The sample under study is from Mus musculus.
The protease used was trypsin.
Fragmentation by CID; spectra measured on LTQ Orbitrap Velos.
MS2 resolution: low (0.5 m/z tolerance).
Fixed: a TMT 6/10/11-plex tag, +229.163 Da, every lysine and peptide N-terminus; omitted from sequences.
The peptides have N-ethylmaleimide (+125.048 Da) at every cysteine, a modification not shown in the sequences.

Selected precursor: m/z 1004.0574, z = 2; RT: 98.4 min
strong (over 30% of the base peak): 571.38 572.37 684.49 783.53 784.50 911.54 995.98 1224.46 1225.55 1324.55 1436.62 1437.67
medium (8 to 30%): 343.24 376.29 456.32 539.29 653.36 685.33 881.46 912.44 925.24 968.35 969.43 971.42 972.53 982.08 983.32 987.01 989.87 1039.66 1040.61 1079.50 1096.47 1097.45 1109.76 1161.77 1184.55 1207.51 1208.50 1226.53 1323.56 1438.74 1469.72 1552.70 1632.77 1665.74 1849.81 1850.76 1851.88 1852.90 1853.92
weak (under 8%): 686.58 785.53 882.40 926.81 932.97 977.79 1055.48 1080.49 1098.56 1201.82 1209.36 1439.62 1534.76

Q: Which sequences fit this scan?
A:
  LLDLVQQSCNYK (99%)

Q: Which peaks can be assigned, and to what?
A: [(343.24, "b1"), (376.29, "y1"), (456.32, "b2"), (539.29, "y2"), (571.38, "b3"), (653.36, "y3"), (684.49, "b4"), (783.53, "b5"), (881.46, "y4"), (882.40, "y4 iso1"), (911.54, "b6"), (912.44, "b6 iso1"), (968.35, "y5"), (995.98, "parent-NH3++"), (1039.66, "b7"), (1079.50, "y6-NH3"), (1080.49, "y6-NH3 iso1"), (1096.47, "y6"), (1207.51, "y7-NH3"), (1208.50, "y7-NH3 iso1"), (1224.46, "y7"), (1323.56, "y8"), (1436.62, "y9"), (1534.76, "y10-NH3")]

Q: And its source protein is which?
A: NHP2-like protein 1 (Snu13, Q9D0T1), residues 22 to 33.